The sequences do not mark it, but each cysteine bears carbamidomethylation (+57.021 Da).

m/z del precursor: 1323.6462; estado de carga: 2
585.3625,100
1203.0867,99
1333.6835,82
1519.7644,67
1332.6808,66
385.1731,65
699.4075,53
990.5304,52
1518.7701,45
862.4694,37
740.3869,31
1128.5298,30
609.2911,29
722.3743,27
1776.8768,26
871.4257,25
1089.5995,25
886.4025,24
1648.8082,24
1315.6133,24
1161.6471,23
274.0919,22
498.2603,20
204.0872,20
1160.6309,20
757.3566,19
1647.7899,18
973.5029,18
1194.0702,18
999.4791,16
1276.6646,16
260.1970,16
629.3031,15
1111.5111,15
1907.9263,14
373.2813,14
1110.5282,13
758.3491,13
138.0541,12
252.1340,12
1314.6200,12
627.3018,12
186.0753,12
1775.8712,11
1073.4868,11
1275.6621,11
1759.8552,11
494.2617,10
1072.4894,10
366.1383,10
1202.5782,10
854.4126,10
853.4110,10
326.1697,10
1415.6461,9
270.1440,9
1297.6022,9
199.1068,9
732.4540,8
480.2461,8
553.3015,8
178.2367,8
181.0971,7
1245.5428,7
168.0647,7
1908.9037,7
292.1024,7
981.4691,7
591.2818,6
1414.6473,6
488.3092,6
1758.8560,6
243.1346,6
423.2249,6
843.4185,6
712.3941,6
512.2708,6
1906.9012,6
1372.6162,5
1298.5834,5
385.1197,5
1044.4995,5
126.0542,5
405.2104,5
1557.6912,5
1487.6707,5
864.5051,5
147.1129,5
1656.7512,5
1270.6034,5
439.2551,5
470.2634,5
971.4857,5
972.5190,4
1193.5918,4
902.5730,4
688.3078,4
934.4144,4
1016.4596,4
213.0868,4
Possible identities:
  ELPTADLMQEWGDAVQYNPDIIK	99%
Modified residues: none; Formula: C118H180N28O39S; Theoretical neutral mass: 2645.2683 Da; Error: +3.6 ppm; Cleavages seen: 19 of 22; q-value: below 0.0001; Measured neutral mass: 2645.278 Da; Residues the ladder does not order: E1-L2, P3-A5
Interpreted peaks: {"147.1129": "y_1", "181.0971": "PT-H2O internal", "199.1068": "PT internal", "213.0868": "PD internal", "243.1346": "b_2", "252.1340": "PTA-H2O internal", "260.1970": "y_2", "270.1440": "PTA internal", "326.1697": "PDI internal", "373.2813": "y_3", "385.1731": "PTAD internal", "423.2249": "b_4-H2O", "439.2551": "PDII internal", "488.3092": "y_4", "494.2617": "b_5-H2O", "498.2603": "PTADL internal", "512.2708": "b_5", "585.3625": "y_5", "609.2911": "b_6-H2O", "627.3018": "b_6", "699.4075": "y_6", "712.3941": "a_7", "722.3743": "b_7-H2O", "740.3869": "b_7", "853.4110": "b_8-H2O", "854.4126": "b_8-H2O iso1", "862.4694": "y_7", "871.4257": "b_8", "971.4857": "a_9", "972.5190": "y_8-H2O", "973.5029": "y_8-NH3", "981.4691": "b_9-H2O", "990.5304": "y_8", "999.4791": "b_9", "1089.5995": "y_9", "1110.5282": "b_10-H2O", "1111.5111": "b_10-NH3", "1128.5298": "b_10", "1160.6309": "y_10", "1193.5918": "y_21-H2O++", "1194.0702": "y_21-NH3++", "1202.5782": "y_21++", "1275.6621": "y_11", "1276.6646": "y_11 iso1", "1314.6200": "b_11", "1332.6808": "y_12", "1333.6835": "y_12 iso1", "1518.7701": "y_13", "1519.7644": "y_13 iso1", "1557.6912": "b_14", "1647.7899": "y_14", "1656.7512": "b_15", "1758.8560": "y_15-NH3", "1759.8552": "y_15-NH3 iso1", "1775.8712": "y_15", "1906.9012": "y_16"}

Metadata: Enzyme: trypsin. Measured on Orbitrap Fusion Lumos (HCD).